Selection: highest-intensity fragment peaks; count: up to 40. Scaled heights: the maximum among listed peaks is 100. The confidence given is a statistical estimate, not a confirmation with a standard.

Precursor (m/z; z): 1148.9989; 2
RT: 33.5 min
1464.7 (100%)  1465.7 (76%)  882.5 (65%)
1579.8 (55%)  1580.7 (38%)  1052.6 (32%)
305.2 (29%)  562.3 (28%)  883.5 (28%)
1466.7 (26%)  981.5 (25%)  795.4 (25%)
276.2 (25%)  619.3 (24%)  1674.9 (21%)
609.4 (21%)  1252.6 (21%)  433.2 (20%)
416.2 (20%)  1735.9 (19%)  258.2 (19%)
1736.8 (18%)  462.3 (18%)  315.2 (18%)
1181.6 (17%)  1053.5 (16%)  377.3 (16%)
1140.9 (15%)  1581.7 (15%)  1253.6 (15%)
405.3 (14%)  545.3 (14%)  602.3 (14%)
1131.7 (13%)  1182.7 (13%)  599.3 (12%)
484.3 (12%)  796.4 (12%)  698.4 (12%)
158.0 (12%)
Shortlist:
1. [+43.0058]-NFQEGVDPDAEAVSGETMTEK (confidence 80%)
2. something else (confidence 20%)
Matched peaks: y14 = 1464.7; y14 isotope = 1465.7; y8 = 882.5; y15 = 1579.8; y15 isotope = 1580.7; y10 = 1052.6; b2 = 305.2; b4 = 562.3; y8 isotope = 883.5; y9 = 981.5; y7 = 795.4; y2 = 276.2; b5 = 619.3; y5 = 609.4; y12 = 1252.6; b3 = 433.2; b3-NH3 = 416.2; y17 = 1735.9; y2-H2O = 258.2; y17 isotope = 1736.8; y11 = 1181.6; y10 isotope = 1053.5; y3 = 377.3; precursor-NH3++ = 1140.9; y12 isotope = 1253.6; a3 = 405.3; b4-NH3 = 545.3; b5-NH3 = 602.3; y11 isotope = 1182.7; y7 isotope = 796.4; b1 = 158.0

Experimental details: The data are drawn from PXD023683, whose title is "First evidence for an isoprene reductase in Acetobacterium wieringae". Cleavage enzyme: trypsin. The fragmentation method was HCD, and the measurements were made on Orbitrap Fusion Lumos. Fragment m/z values are accurate only to about 0.5.